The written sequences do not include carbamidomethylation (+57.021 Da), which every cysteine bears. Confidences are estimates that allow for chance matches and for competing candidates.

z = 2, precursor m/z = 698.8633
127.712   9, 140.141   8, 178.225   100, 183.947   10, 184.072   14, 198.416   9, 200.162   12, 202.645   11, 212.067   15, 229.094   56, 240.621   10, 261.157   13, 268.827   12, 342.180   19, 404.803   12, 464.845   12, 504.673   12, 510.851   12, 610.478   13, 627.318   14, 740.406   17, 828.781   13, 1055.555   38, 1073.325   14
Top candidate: NNIDSILTQHNK
ID confidence: 0.90
Elemental formula: C58H97N19O21
Share of listed intensity explained: 38%
Protein: Zinc finger protein, putative (PBANKA_0100800, A0A509ABF0)
Measured neutral mass: 1395.712 Da
Stretches of unproven order: D4-I6, T8-H10, N11-K12
Annotated peaks: 212.067 b2-NH3; 229.094 b2; 261.157 y2; 342.180 b3; 627.318 y5; 740.406 y6; 1055.555 y9

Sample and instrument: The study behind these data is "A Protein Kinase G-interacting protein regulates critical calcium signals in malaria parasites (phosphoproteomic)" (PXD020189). Source organism: Plasmodium berghei ANKA. Conditions of this sample: strain: ANKA. Proteolysis was carried out with trypsin. Instrument of acquisition: Orbitrap Fusion Lumos.